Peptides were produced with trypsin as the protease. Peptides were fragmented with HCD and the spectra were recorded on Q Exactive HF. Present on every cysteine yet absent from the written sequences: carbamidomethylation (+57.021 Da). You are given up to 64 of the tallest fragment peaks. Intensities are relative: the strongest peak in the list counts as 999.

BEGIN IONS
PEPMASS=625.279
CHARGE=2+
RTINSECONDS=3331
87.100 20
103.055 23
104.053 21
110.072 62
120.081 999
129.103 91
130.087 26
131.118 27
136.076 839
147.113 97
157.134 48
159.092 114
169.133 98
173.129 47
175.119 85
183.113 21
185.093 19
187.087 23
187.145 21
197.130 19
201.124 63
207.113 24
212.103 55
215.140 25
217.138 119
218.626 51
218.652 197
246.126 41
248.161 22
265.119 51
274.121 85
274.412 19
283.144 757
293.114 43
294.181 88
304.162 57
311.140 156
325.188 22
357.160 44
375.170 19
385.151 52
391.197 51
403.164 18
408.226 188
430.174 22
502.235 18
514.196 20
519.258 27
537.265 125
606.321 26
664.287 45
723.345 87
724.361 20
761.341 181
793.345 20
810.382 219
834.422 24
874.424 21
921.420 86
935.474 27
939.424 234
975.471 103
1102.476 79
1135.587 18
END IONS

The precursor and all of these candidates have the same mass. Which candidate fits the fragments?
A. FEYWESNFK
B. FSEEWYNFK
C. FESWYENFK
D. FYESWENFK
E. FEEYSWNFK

It is D, FYESWENFK.

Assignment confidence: 99%
Identified fragments: 120.08 is immonium F | 136.08 is immonium Y | 283.14 is a_2 | 939.42 is y_7 | 810.38 is y_6 | 408.23 is y_3 | 311.14 is b_2 | 537.27 is y_4 | 159.09 is immonium W | 147.11 is y_1 | 129.10 is y_1-H2O | 294.18 is y_2 | 723.35 is y_5 | 921.42 is y_7-H2O | 274.12 is int SW | 1102.48 is y_8 | 385.15 is int ESW-H2O | 391.20 is y_3-NH3 | 265.12 is int YE-CO | 293.11 is int YE | 246.13 is int SW-CO | 519.26 is y_4-H2O | 130.09 is y_1-NH3 | 430.17 is int WEN | 793.35 is y_6-NH3 | 403.16 is int ESW